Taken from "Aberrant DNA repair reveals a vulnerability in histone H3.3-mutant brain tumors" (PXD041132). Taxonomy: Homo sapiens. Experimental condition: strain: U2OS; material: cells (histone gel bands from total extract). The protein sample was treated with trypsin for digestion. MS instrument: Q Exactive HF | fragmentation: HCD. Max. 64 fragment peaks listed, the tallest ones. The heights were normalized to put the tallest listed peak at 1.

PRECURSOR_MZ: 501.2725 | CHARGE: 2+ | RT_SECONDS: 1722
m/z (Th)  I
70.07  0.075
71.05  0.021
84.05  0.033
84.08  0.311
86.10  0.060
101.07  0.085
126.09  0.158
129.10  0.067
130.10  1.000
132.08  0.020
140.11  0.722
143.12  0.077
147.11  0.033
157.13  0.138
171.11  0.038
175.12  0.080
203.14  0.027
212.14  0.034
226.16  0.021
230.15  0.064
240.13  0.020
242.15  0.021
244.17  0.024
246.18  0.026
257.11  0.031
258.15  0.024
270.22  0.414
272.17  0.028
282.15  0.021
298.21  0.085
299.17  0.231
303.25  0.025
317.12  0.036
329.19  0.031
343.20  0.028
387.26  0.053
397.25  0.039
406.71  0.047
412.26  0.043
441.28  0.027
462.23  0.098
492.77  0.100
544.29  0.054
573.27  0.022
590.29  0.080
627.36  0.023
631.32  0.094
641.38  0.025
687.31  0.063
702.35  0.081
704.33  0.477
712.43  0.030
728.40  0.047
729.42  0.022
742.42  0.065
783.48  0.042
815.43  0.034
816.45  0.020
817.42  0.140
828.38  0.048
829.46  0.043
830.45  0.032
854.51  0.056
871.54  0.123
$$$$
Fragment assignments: 175.12 is y1; 462.23 is y4; 590.29 is y5; 704.33 is y6; 817.42 is y7; 298.21 is b2; 412.26 is b3; 299.17 is b5 2+; 573.27 is y5-NH3; 687.31 is y6-NH3; 157.13 is a1; 270.22 is a2; 84.05 is immonium E-H2O; 86.10 is immonium L/I; 101.07 is immonium Q
Best hit: K(prop)LNQGTER
Match confidence: very likely
Modified residues: propionylation on K1; Chemical formula: C41H72N14O15; Bond coverage: 6 of 7; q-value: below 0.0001; Residues whose order the peaks leave open: T6-E7